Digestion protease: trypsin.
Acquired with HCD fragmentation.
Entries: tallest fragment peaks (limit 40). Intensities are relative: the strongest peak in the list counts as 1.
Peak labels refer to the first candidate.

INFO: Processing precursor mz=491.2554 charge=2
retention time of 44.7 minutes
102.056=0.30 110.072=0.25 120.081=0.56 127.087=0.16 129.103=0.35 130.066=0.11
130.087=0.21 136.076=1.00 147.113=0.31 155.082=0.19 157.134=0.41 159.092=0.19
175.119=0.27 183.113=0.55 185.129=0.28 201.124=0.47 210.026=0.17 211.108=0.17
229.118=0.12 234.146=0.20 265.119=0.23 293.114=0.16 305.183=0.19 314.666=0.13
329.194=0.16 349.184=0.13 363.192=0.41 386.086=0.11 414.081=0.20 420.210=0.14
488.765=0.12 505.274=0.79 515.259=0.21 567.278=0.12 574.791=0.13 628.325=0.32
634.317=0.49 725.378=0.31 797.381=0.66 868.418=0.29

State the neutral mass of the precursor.
The expression (m/z − 1.00728) × 2 evaluates to 980.496 Da.

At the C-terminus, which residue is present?
Residue: arginine (R).

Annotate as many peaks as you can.
175.12 [y1 +R] | 349.18 [y3 +SS] | 505.27 [y5 +GV] | 634.32 [y6 +E] | 797.38 [y7 +Y] | 868.42 [y8 +A] | 185.13 [b2 +LA] | 157.13 [a2] | 102.06 [immonium E] | 136.08 [immonium Y]

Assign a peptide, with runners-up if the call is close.
1. LAYEGVSSR, high

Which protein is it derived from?
NLR family member X1 (NLRX1, Q86UT6), residues 432 to 440.

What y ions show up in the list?
y1, y3, y5, y6, y7 and y8.

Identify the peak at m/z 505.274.
At m/z 505.274 the ion is y5, which denotes the last 5 residues (GVSSR), charge 1+.

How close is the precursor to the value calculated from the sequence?
The calculated m/z equals 491.2536; accordingly, the error equals +3.6 ppm.